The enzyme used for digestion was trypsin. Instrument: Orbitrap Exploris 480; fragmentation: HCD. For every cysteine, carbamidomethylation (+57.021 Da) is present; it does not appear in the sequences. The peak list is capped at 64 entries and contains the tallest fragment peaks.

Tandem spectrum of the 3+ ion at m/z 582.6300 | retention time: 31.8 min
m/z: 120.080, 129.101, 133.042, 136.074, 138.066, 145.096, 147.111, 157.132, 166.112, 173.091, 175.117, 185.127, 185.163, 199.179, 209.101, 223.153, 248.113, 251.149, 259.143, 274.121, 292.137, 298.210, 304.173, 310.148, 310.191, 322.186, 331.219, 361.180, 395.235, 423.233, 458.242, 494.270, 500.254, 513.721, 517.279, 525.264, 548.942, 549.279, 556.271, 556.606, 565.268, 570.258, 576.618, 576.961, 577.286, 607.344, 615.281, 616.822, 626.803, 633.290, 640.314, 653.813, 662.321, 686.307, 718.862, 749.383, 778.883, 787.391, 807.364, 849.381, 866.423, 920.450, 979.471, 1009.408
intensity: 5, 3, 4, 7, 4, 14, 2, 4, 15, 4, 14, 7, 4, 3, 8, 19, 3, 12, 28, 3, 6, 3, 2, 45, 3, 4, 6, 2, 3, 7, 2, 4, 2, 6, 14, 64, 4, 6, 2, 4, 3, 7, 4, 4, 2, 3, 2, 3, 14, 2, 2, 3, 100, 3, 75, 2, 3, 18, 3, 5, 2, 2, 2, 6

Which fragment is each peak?
Imm-C(cam) at 133.042 | Imm-Y at 136.074 | a2 at 145.096 | int(IA-CO) at 157.132 | y2^2+ at 166.112 | b2 at 173.091 | y1 at 175.117 | int(IA) at 185.127 | int(AH) at 209.101 | int(HI-CO) at 223.153 | int(HI) at 251.149 | y4^2+ at 259.143 | int(LC) at 274.121 | b3-H2O at 292.137 | int(IAL) at 298.210 | b3 at 310.148 | int(AHI) at 322.186 | y2 at 331.219 | a4 at 395.235 | b4 at 423.233 | int(ALLC) at 458.242 | b5 at 494.270 | y4-NH3 at 500.254 | y8^2+ at 513.721 | y4 at 517.279 | y13^3+ at 525.264 | y14^3+ at 548.942 | y14^3+ iso1 at 549.279 | y9^2+ at 570.258 | precursor-H2O^3+ at 576.618 | b6 at 607.344 | y5-NH3 at 615.281 | y10^2+ at 626.803 | y11-NH3^2+ at 653.813 | y11^2+ at 662.321 | y12^2+ at 718.862 | y13-NH3^2+ at 778.883 | y13^2+ at 787.391 | y7-NH3 at 849.381 | y8-NH3 at 1009.408

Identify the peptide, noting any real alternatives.
TAHIALLCYADGERR (99%)